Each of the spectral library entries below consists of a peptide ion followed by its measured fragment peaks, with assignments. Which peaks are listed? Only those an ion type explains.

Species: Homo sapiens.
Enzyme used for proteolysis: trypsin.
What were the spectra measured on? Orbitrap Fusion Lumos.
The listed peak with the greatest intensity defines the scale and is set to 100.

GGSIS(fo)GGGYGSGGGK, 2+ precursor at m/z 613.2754
add_peak(129.102, 4) <y1-H2O+>
add_peak(136.075, 1) <imm. Y>
add_peak(147.112, 2) <y1+>
add_peak(173.128, 14) <SI-CO internal>
add_peak(174.087, 3) <a3+>
add_peak(183.113, 2) <SI-H2O internal>
add_peak(184.071, 5) <b3-H2O+>
add_peak(201.123, 6) <SI internal>
add_peak(202.082, 17) <b3+>
add_peak(204.134, 2) <y2+>
add_peak(229.118, 2) <IS(fo) internal>
add_peak(261.155, 4) <y3+>
add_peak(287.171, 15) <a4+>
add_peak(297.155, 14) <b4-H2O+>
add_peak(315.166, 3) <b4+>
add_peak(318.176, 9) <y4+>
add_peak(405.208, 6) <y5+>
add_peak(412.183, 2) <b5-H2O+>
add_peak(462.230, 17) <y6+>
add_peak(512.736, 3) <y12++>
add_peak(604.272, 2) <precursor-H2O++>
add_peak(604.769, 2) <precursor-H2O++ 13C>
add_peak(625.294, 6) <y7+>
add_peak(682.314, 12) <y8+>
add_peak(739.336, 17) <y9+>
add_peak(778.348, 1) <y10-H2O+>
add_peak(796.357, 44) <y10+>
add_peak(893.374, 36) <y11-H2O+>
add_peak(911.384, 100) <y11+>
add_peak(1024.467, 7) <y12+>
Match confidence: fairly confident, 90%

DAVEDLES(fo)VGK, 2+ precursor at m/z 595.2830
add_peak(129.102, 10) <y1-H2O+>
add_peak(143.118, 6) <AV-CO internal>
add_peak(147.113, 6) <y1+>
add_peak(159.076, 33) <a2+>
add_peak(171.113, 5) <AV internal>
add_peak(186.124, 3) <y2-H2O+>
add_peak(187.071, 71) <b2+>
add_peak(187.108, 5) <y2-NH3+>
add_peak(201.123, 21) <VE-CO internal>
add_peak(204.134, 14) <y2+>
add_peak(215.102, 4) <S(fo)V internal>
add_peak(215.139, 4) <LE-CO internal>
add_peak(229.118, 18) <VE internal>
add_peak(243.133, 3) <LE internal>
add_peak(245.077, 4) <ED internal>
add_peak(258.145, 7) <a3+>
add_peak(286.139, 23) <b3+>
add_peak(303.202, 5) <y3+>
add_peak(344.144, 5) <VED internal>
add_peak(358.160, 5) <EDL internal>
add_peak(400.218, 4) <y4-H2O+>
add_peak(415.182, 3) <b4+>
add_peak(418.229, 11) <y4+>
add_peak(502.250, 4) <y9++>
add_peak(547.271, 13) <y5+>
add_peak(660.356, 18) <y6+>
add_peak(775.383, 55) <y7+>
add_peak(886.414, 14) <y8-H2O+>
add_peak(904.425, 100) <y8+>
add_peak(1003.493, 26) <y9+>
Match confidence: fairly confident, 90%

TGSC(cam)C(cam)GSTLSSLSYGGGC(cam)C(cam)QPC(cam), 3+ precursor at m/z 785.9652
add_peak(133.043, 7) <imm. C(cam)>
add_peak(136.076, 21) <imm. Y>
add_peak(173.128, 2) <LS-CO internal>
add_peak(179.048, 20) <y1+>
add_peak(183.113, 2) <LS-H2O internal>
add_peak(201.123, 2) <LS internal>
add_peak(275.081, 2) <GGC(cam) internal>
add_peak(276.101, 100) <y2+>
add_peak(289.096, 8) <C(cam)Q internal>
add_peak(321.068, 2) <C(cam)C(cam) internal>
add_peak(332.103, 3) <GGGC(cam) internal>
add_peak(378.090, 2) <C(cam)C(cam)G internal>
add_peak(386.149, 3) <y3-H2O+>
add_peak(387.132, 3) <y3-NH3+>
add_peak(388.128, 2) <b4-H2O+>
add_peak(404.158, 4) <y3+>
add_peak(406.138, 2) <b4+>
add_peak(449.127, 4) <C(cam)C(cam)Q internal>
add_peak(506.149, 2) <GC(cam)C(cam)Q internal>
add_peak(547.163, 4) <y4-NH3+>
add_peak(564.186, 3) <y4+>
add_peak(566.168, 2) <b5+>
add_peak(692.207, 2) <b7-H2O+>
add_peak(710.224, 2) <b7+>
add_peak(793.260, 9) <b8-H2O+>
add_peak(811.270, 7) <b8+>
add_peak(895.285, 7) <y8+>
add_peak(906.344, 8) <b9-H2O+>
add_peak(924.354, 6) <b9+>
add_peak(993.376, 7) <b10-H2O+>
add_peak(1011.385, 4) <b10+>
add_peak(1058.350, 2) <y9+>
add_peak(1080.407, 9) <b11-H2O+>
add_peak(1098.419, 3) <b11+>
add_peak(1145.380, 2) <y10+>
add_peak(1193.492, 2) <b12-H2O+>
add_peak(1280.525, 7) <b13-H2O+>
Match confidence: confident, 99%